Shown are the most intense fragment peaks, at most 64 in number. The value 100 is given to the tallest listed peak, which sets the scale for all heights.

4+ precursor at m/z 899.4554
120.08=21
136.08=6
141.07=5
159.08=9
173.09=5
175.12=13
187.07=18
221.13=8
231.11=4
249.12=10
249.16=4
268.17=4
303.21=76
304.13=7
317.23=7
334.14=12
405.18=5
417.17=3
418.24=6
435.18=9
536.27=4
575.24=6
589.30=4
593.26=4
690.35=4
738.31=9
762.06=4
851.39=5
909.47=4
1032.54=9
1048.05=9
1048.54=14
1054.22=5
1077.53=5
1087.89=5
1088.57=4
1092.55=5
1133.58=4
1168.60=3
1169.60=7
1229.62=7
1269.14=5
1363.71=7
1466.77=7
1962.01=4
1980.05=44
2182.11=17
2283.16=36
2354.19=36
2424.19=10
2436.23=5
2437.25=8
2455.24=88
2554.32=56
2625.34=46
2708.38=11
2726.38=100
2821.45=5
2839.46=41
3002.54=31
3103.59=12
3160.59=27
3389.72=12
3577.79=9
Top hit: GEFTGTYITAVTATSNEIKESP(+15.99)LHGTQNTINKR (40%) / GEFTGTYITAVTATSNEIKESPLH(+15.99)GTQNTINKR (25%)
Assignments, assuming the first:
120.08=21 unknown
136.08=6 imm Y
141.07=5 unknown
159.08=9 a2
173.09=5 internal TA
175.12=13 y1
187.07=18 b2
221.13=8 internal FT-CO
231.11=4 internal FT-H2O
249.12=10 internal FT
249.16=4 unknown
268.17=4 unknown
303.21=76 y2
304.13=7 unknown
317.23=7 unknown
334.14=12 b3
405.18=5 unknown
417.17=3 b4-H2O
418.24=6 unknown
435.18=9 b4
536.27=4 unknown
575.24=6 b6-H2O
589.30=4 unknown
593.26=4 b6
690.35=4 unknown
738.31=9 b7-H2O
762.06=4 unknown
851.39=5 b8-H2O
909.47=4 y25^3+
1032.54=9 unknown
1048.05=9 y18^2+
1048.54=14 unknown
1054.22=5 y29^3+
1077.53=5 unknown
1087.89=5 y30^3+
1088.57=4 unknown
1092.55=5 unknown
1133.58=4 y20-NH3^2+
1168.60=3 y10
1169.60=7 unknown
1229.62=7 unknown
1269.14=5 y23-NH3^2+
1363.71=7 y25^2+
1466.77=7 unknown
1962.01=4 unknown
1980.05=44 unknown
2182.11=17 y19
2283.16=36 y20
2354.19=36 y21
2424.19=10 unknown
2436.23=5 unknown
2437.25=8 y22-H2O
2455.24=88 y22
2554.32=56 y23
2625.34=46 y24
2708.38=11 y25-H2O
2726.38=100 y25
2821.45=5 y26-H2O
2839.46=41 y26
3002.54=31 y27
3103.59=12 y28
3160.59=27 y29
3389.72=12 unknown
3577.79=9 unknown

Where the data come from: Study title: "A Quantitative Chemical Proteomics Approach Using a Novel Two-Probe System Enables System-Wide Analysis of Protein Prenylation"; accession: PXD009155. Species listed for the study: Homo sapiens and Mus musculus. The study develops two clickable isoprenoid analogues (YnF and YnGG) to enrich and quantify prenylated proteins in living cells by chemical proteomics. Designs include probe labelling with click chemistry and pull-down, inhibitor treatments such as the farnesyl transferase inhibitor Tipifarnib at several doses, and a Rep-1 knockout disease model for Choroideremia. Proteolysis was carried out with trypsin. What were the spectra measured on? Q Exactive.